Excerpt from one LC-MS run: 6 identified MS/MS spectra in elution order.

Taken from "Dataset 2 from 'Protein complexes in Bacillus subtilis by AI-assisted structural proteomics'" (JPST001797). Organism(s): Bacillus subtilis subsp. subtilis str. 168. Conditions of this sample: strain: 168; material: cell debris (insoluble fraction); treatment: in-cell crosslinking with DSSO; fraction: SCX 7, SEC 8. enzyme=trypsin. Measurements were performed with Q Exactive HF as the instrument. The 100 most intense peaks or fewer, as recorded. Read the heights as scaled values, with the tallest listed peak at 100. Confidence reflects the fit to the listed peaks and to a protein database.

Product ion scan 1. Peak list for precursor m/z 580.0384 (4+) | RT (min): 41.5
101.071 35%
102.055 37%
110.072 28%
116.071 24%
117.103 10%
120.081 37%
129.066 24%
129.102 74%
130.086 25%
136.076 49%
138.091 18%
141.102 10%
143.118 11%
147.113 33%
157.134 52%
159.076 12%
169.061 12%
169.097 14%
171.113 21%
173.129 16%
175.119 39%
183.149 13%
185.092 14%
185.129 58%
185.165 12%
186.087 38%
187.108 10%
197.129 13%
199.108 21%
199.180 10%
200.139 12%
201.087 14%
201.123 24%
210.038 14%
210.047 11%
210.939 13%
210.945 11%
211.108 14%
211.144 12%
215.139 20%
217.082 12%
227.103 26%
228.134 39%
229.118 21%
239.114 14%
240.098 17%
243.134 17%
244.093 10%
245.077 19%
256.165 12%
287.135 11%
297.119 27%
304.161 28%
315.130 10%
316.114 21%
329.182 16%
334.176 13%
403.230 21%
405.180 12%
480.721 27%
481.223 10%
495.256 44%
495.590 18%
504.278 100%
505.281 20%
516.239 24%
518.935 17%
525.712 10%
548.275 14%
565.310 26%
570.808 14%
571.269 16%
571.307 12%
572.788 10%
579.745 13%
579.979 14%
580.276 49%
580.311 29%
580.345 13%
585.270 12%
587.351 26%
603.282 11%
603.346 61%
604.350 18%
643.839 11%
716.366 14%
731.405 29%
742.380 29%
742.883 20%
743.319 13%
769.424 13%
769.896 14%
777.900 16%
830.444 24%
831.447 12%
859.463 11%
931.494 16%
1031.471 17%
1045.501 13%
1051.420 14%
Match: M[Oxidation]KEPTLDEALEGQQQVTVER, 99%
Precursor mass error: -1.0 ppm
Backbone bonds with an ion: 12 of 19
Ions assigned:
| m/z | ion |
|---|---|
| 504.278 | y4 |
| 603.346 | y5 |
| 175.119 | y1 |
| 102.055 | E immonium |
| 101.071 | Q immonium |
| 731.405 | y6 |
| 304.161 | y2 |
| 297.119 | internal-EGQ-H2O |
| 480.721 | b8++ |
| 516.239 | b9++ |
| 403.230 | y3 |
| 316.114 | internal-DEA |
| 505.281 | y4 isotope |
| 604.350 | y5 isotope |
| 1031.471 | b9 |
| 329.182 | internal-QVT |
| 716.366 | b6 |
| 405.180 | b3 |
| 585.270 | b5-H2O |
| 603.282 | b5 |
| 859.463 | y7 |
| 643.839 | y11++ |
| 287.135 | y2-NH3 |
| 315.130 | internal-EGQ |
| 481.223 | b8++ isotope |

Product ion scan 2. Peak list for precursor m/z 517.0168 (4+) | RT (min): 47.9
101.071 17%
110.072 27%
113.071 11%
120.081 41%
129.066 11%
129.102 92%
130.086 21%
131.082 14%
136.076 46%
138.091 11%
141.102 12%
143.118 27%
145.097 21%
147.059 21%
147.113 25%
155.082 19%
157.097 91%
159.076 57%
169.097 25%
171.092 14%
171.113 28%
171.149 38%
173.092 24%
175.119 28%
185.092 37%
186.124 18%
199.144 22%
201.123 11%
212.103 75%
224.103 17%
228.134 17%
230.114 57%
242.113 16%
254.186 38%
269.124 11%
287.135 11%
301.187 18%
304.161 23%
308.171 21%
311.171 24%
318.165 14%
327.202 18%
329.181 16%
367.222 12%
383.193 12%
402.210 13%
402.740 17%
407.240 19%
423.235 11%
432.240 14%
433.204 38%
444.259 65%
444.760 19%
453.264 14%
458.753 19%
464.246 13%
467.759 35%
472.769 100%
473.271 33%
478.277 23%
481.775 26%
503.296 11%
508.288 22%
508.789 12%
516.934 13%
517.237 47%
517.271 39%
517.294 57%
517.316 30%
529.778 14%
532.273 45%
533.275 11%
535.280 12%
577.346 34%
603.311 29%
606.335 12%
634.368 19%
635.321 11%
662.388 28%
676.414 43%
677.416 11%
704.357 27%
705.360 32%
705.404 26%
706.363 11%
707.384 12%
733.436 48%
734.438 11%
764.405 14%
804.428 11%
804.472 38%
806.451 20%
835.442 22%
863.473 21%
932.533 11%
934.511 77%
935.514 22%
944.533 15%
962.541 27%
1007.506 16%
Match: KPYVM[+15.9949]VC[+71.0371]VPSGITAVEER, 90%
Ions assigned:
| m/z | ion |
|---|---|
| 136.076 | Y immonium |
| 532.273 | y4 |
| 433.204 | y3 |
| 603.311 | y5 |
| 175.119 | y1 |
| 704.357 | y6 |
| 304.161 | y2 |
| 1007.506 | b8 |
| 318.165 | b5++ |
| 529.778 | y10++ |
| 635.321 | b5 |
| 287.135 | y2-NH3 |
| 533.275 | y4 isotope |

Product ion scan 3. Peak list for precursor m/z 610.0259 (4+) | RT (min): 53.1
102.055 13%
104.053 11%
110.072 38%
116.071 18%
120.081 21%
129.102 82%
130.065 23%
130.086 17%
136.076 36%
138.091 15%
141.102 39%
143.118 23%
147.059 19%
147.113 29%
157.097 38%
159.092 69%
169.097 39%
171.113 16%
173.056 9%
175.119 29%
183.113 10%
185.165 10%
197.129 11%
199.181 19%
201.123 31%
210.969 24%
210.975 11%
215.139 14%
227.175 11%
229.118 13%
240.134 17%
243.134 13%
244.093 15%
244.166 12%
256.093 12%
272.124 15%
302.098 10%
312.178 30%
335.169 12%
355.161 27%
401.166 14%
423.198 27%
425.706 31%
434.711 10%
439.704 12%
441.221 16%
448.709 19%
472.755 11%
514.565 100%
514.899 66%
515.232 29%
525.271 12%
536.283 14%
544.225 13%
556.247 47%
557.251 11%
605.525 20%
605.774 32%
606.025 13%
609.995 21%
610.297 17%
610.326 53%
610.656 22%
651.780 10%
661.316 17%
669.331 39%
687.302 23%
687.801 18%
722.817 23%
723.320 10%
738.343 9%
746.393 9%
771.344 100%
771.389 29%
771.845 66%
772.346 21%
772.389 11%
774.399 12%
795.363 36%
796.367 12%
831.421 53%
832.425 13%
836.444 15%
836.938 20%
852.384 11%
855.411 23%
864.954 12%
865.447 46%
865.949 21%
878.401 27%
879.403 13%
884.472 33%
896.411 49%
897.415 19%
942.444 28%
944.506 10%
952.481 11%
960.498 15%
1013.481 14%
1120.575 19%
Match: DGLHISDGTPAADC[+71.0371]ASWLDEHR, 90%
Ions assigned:
| m/z | ion |
|---|---|
| 771.344 | y13++ |
| 514.565 | y13+++ |
| 159.092 | W immonium |
| 771.845 | y13++ isotope |
| 514.899 | y13+++ isotope |
| 896.411 | b9 |
| 556.247 | y4 |
| 141.102 | internal-PA-CO |
| 169.097 | internal-PA |
| 669.331 | y5 |
| 110.072 | H immonium |
| 795.363 | b8 |
| 605.774 | precursor-NH3++++ |
| 201.123 | internal-IS |
| 312.178 | y2 |
| 515.232 | y13+++ 2nd isotope |
| 175.119 | y1 |
| 942.444 | y7 |
| 423.198 | b4 |
| 878.401 | b9-H2O |
| 355.161 | internal-PAAD |
| 722.817 | y12++ |
| 687.302 | y11++ |
| 143.118 | internal-GL-CO |
| 855.411 | y6 |
| 772.346 | y13++ 2nd isotope |
| 605.525 | precursor-H2O++++ |
| 897.415 | b9 isotope |
| 448.709 | b9++ |
| 687.801 | y11++ isotope |
| 240.134 | internal-PAA |
| 171.113 | internal-GL |
| 441.221 | y3 |
| 536.283 | b5 |
| 1013.481 | y8 |
| 879.403 | b9-H2O isotope |
| 102.055 | E immonium |
| 229.118 | internal-LD |
| 606.025 | precursor-NH3++++ isotope |
| 335.169 | y5++ |
| 439.704 | b9-H2O++ |
| 796.367 | b8 isotope |
| 557.251 | y4 isotope |
| 651.780 | y10++ |
| 723.320 | y12++ isotope |
| 183.113 | internal-IS-H2O |
| 738.343 | b7 |
| 173.056 | b2 |

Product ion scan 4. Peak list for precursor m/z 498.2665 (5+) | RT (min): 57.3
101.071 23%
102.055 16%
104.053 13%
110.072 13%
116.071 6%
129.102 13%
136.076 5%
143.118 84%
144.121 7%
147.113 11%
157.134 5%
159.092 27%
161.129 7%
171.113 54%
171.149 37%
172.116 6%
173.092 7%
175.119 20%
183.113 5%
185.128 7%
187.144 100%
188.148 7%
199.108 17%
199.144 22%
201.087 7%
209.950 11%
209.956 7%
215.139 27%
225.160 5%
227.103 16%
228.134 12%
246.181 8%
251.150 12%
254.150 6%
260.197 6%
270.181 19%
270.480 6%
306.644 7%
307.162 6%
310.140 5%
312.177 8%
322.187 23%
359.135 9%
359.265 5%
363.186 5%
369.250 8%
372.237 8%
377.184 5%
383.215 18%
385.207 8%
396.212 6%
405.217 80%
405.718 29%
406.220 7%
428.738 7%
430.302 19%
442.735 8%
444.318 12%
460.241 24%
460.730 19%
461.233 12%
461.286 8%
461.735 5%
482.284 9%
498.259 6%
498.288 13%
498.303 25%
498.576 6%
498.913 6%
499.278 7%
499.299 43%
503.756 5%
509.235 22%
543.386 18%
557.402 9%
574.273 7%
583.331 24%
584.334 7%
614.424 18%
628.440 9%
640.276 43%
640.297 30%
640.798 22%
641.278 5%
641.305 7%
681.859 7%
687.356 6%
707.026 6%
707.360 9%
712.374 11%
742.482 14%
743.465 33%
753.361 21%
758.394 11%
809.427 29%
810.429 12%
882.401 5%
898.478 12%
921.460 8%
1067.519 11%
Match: AVVVMDSDHIILSAVQPETVAHR, 99%
Precursor mass error: +0.4 ppm
Backbone bonds with an ion: 11 of 22
Ions assigned:
| m/z | ion |
|---|---|
| 143.118 | a2 |
| 405.217 | y7++ |
| 171.113 | b2 |
| 809.427 | y7 |
| 405.718 | y7++ isotope |
| 460.241 | y8-H2O++ |
| 583.331 | y5 |
| 101.071 | Q immonium |
| 175.119 | y1 |
| 270.181 | b3 |
| 460.730 | y8-NH3++ |
| 383.215 | y3 |
| 102.055 | E immonium |
| 104.053 | M immonium |
| 110.072 | H immonium |
| 810.429 | y7 isotope |
| 461.233 | y8-NH3++ isotope |
| 712.374 | y6 |
| 1067.519 | b10 |
| 707.360 | y19+++ isotope |
| 482.284 | y4 |
| 312.177 | y2 |
| 369.250 | b4 |
| 584.334 | y5 isotope |
| 681.859 | b13-H2O++ |
| 406.220 | y7++ 2nd isotope |
| 144.121 | a2 isotope |
| 172.116 | b2 isotope |
| 707.026 | y19+++ |
| 396.212 | y7-H2O++ |
| 270.480 | y7+++ |
| 498.259 | internal-PETVA |
| 461.735 | y8-NH3++ 2nd isotope |

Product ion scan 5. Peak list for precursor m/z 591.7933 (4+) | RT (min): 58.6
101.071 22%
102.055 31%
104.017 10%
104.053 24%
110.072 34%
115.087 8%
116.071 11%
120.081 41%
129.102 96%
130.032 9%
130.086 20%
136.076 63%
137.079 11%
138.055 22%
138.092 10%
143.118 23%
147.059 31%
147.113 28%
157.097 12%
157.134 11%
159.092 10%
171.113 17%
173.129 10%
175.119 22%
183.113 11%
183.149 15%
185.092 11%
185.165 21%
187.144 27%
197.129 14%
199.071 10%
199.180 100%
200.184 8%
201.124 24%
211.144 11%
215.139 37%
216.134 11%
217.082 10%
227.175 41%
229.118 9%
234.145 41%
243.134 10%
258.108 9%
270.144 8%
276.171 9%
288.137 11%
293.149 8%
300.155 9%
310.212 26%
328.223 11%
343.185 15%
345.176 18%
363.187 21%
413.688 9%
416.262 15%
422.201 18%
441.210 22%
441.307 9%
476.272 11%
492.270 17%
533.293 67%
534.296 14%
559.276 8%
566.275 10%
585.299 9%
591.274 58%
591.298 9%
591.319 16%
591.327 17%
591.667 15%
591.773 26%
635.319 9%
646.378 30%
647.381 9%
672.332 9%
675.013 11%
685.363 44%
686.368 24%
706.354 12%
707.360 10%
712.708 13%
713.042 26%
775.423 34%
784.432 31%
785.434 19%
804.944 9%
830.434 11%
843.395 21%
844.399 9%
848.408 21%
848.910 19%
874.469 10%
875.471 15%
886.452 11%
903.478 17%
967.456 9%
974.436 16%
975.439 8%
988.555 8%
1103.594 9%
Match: LRGEESNGMIC[+71.0371]SLQELGIESK, 90%
Ions assigned:
| m/z | ion |
|---|---|
| 129.102 | y1-H2O |
| 533.293 | y5 |
| 234.145 | y2 |
| 775.423 | y7 |
| 102.055 | E immonium |
| 646.378 | y6 |
| 147.113 | y1 |
| 104.053 | M immonium |
| 101.071 | Q immonium |
| 843.395 | b8 |
| 363.187 | y3 |
| 130.086 | y1-NH3 |
| 422.201 | b8++ |
| 345.176 | y3-H2O |
| 903.478 | y8 |
| 974.436 | b9 |
| 534.296 | y5 isotope |
| 886.452 | y8-NH3 |
| 476.272 | y4 |
| 216.134 | y2-H2O |
| 413.688 | b8-NH3++ |
| 1103.594 | y10 |
| 672.332 | b6 |
| 647.381 | y6 isotope |
| 844.399 | b8 isotope |
| 585.299 | b5 |
| 300.155 | internal-ELG |
| 975.439 | b9 isotope |

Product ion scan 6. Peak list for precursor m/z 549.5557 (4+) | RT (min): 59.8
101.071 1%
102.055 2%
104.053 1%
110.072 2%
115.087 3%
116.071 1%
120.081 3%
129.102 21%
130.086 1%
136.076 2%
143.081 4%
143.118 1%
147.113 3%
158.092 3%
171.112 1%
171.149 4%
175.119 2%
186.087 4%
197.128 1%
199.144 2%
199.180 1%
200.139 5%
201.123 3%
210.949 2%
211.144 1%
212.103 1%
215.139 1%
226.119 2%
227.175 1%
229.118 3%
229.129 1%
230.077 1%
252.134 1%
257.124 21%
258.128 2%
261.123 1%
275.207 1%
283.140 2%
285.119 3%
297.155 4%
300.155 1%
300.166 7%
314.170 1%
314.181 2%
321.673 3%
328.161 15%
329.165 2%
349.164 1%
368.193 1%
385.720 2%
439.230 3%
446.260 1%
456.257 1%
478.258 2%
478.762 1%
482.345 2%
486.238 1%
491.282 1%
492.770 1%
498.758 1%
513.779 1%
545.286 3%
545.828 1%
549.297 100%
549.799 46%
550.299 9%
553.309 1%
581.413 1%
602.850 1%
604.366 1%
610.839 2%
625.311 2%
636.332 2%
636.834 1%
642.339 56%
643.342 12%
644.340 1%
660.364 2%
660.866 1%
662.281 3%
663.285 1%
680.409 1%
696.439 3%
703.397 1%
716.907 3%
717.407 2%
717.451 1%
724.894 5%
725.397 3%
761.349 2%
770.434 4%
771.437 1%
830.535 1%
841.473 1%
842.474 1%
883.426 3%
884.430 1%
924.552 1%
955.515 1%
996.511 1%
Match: RVLLVDIDPQGNATSGLGIEK, 90%
Precursor mass error: -0.9 ppm
Backbone bonds with an ion: 7 of 20
Ions assigned:
| m/z | ion |
|---|---|
| 129.102 | y1-H2O |
| 120.081 | b2-NH3++ |
| 696.439 | b6 |
| 147.113 | y1 |
| 482.345 | b4 |
| 636.332 | y13++ |
| 102.055 | E immonium |
| 581.413 | b5 |
| 101.071 | Q immonium |
| 703.397 | y7 |
| 446.260 | y4 |
| 130.086 | y1-NH3 |
| 924.552 | b8 |
| 636.834 | y13++ isotope |